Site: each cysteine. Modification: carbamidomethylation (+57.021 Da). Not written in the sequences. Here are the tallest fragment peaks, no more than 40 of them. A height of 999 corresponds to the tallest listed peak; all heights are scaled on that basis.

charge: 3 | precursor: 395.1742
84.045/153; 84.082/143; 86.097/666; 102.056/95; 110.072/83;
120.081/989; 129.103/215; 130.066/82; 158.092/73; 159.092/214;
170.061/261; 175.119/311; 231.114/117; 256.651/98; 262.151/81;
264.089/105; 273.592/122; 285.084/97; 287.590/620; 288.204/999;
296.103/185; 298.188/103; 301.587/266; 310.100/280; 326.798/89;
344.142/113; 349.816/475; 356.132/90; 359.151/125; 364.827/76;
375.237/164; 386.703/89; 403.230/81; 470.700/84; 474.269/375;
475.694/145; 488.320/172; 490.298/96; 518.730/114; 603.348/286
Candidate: FPGQLNADLR + an iron(III) ion in place of three protons (+52.911 Da) (site open)
Confidence: 40%
Alternatives: another sequence or form, probability 60%
Precursor neutral mass: 1182.501 Da
Peak identities: 175.12 [y1], 288.20 [y2], 264.09 [y4(2+)], 518.73 [y9(2+)], 158.09 [y1-NH3], 84.05 [imm Q-NH3], 86.10 [imm L/I], 120.08 [imm F]

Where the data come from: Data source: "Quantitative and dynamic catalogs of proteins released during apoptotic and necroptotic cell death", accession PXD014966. Source species: Homo sapiens. Digested with trypsin. The peptide ions were fragmented by HCD.